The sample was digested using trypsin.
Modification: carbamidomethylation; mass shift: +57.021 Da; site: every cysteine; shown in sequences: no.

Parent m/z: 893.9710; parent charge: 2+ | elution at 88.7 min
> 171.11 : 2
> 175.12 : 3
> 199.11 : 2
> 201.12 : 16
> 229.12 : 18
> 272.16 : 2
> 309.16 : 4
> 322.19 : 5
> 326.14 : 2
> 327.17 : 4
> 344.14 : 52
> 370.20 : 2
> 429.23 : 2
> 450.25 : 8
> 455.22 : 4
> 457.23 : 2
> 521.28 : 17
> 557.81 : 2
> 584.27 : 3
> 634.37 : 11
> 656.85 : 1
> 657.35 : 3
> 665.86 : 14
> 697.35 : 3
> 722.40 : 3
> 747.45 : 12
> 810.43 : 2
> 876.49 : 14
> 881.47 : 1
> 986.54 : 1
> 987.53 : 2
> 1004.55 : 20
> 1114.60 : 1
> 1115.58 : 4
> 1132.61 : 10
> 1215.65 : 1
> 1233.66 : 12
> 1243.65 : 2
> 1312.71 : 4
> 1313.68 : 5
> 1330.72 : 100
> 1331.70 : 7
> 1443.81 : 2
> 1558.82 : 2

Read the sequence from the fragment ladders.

The neutral mass calculated from the precursor m/z 893.9710 and charge 2+ is 1785.927 Da.

Reading the y ions from the C-terminus, with water plus a proton (19.018) as the start:
y1 175.12: +156.10 = R
y2 322.19: +147.07 = F
y3 450.25: +128.06 = Q
y4 521.28: +71.03 = A
y5 634.37: +113.09 = L/I
y6 747.45: +113.08 = L/I
y7 876.49: +129.04 = E
y8 1004.55: +128.06 = Q
y9 1132.61: +128.06 = Q
y10 1233.66: +101.05 = T
y11 1330.72: +97.06 = P
y12 1443.81: +113.09 = L/I
y13 1558.82: +115.01 = D
From: last y ion; to: whole peptide (MH+); difference: 228.11 = a gap consistent with D + L/I, or E + V

Start at 1.007 (a proton) and follow the b series from the N-terminus:
b2 229.12: +228.11 = a gap consistent with D + L/I, or E + V, or M + P
b3 344.14: +115.02 = D
b4 457.23: +113.09 = L/I

Together the steps give [gap 228.11]DLPTQQELLAQFR, with each open stretch written as its mass. I and L are not distinguished.

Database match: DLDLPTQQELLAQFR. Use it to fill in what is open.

228.11: DL, 228.111 by calculation
The whole peptide comes to 1785.926 Da, against 1785.927 measured.

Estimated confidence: confident
Explained peaks: internal PT-CO = 171.11 | y1+ = 175.12 | internal PT = 199.11 | a2+ = 201.12 | b2+ = 229.12 | internal PTQ-H2O = 309.16 | y2+ = 322.19 | b3-H2O+ = 326.14 | internal PTQ = 327.17 | b3+ = 344.14 | a4+ = 429.23 | y3+ = 450.25 | internal PTQQ = 455.22 | b4+ = 457.23 | y4+ = 521.28 | y9-H2O++ = 557.81 | internal PTQQE = 584.27 | y5+ = 634.37 | y11-H2O++ = 656.85 | y11-NH3++ = 657.35 | y11++ = 665.86 | internal PTQQEL = 697.35 | y12++ = 722.40 | y6+ = 747.45 | y7+ = 876.49 | y8-H2O+ = 986.54 | y8-NH3+ = 987.53 | y8+ = 1004.55 | y9-H2O+ = 1114.60 | y9-NH3+ = 1115.58 | y9+ = 1132.61 | y10-H2O+ = 1215.65 | y10+ = 1233.66 | y11-H2O+ = 1312.71 | y11-NH3+ = 1313.68 | y11+ = 1330.72 | y12+ = 1443.81 | y13+ = 1558.82